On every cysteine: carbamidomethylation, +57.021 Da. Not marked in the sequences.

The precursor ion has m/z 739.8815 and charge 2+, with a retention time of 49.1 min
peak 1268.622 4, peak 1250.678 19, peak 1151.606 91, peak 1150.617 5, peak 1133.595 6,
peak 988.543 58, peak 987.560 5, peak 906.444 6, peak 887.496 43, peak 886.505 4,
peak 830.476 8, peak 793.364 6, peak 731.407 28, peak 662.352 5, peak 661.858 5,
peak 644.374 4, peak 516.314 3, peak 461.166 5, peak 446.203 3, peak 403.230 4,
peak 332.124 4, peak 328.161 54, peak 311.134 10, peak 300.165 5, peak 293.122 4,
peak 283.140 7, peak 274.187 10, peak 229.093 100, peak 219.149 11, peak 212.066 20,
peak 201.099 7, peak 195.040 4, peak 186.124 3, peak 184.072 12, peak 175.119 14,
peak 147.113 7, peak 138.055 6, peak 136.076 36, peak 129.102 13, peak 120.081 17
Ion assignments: 136.08 Imm-Y, 175.12 y(1), 201.10 a(2), 212.07 b(2)-NH3, 229.09 b(2), 274.19 y(2), 300.17 a(3), 311.13 b(3)-NH3, 328.16 b(3), 403.23 y(3), 516.31 y(4), 644.37 y(5), 731.41 y(6), 830.48 y(7), 887.50 y(8), 988.54 y(9), 1133.60 y(10)-H2O, 1151.61 y(10), 1250.68 y(11)
Proposed peptide: NNVYTGVSQIQ(deam)VR - confident, 99%
Elemental formula: C63H103N19O22
Theoretical neutral mass: 1477.7525 Da
Precursor error: -2.7 ppm
Intensity explained: 79%
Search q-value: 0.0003
Protein's organism: Dicentrarchus labrax
Stretches of unproven order: none

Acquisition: Organism of origin: Dicentrarchus labrax. Recorded for this sample: material: blood serum. Proteolytic enzyme: trypsin. The instrument used was Orbitrap Exploris 480.